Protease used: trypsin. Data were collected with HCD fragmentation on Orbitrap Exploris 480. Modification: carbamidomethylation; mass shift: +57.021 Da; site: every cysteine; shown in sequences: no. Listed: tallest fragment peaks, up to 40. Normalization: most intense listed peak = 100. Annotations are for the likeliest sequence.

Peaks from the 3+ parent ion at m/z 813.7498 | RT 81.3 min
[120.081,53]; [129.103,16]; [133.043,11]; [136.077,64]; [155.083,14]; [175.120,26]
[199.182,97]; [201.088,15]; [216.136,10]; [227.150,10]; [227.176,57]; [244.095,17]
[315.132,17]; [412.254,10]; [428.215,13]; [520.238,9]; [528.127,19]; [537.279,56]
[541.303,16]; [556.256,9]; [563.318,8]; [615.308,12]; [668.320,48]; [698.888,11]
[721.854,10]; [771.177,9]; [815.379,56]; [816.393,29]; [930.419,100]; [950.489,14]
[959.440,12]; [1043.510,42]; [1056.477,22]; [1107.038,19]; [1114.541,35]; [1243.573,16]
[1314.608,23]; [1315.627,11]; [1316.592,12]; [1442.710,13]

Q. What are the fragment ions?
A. 175.120 -> y1 +R, 537.279 -> y5, 668.320 -> y6 +M, 815.379 -> y7 +F, 930.419 -> y8 +D, 1043.510 -> y9 +I, 1114.541 -> y10 +A, 1243.573 -> y11 +E, 1314.608 -> y12 +A, 721.854 -> y13(2+) +Q, 1107.038 -> y20(2+), 227.176 -> b2 +LL, 412.254 -> b4 +AN, 541.303 -> b5 +E, 563.318 -> b10(2+), 698.888 -> b13(2+) +AEA, 199.182 -> a2, 201.088 -> internal AE, 216.136 -> internal SK, 244.095 -> internal NE, 315.132 -> internal ANE, 428.215 -> internal LANE, 120.081 -> imm. F

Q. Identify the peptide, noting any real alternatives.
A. LLANELQSKQAEAIDFMGASFR
Est. probability: 0.99

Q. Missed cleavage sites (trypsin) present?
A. It contains 1, located after K9.

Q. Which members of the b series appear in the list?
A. b2, b4, b5, b10 and b13.

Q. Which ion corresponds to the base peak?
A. The m/z 930.419 peak is y8, meaning the last 8 residues (DFMGASFR), charge 1+.

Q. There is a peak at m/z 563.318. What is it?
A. The peak at m/z 563.318 belongs to b10(2+), i.e. the first 10 residues (LLANELQSKQ), charge 2+.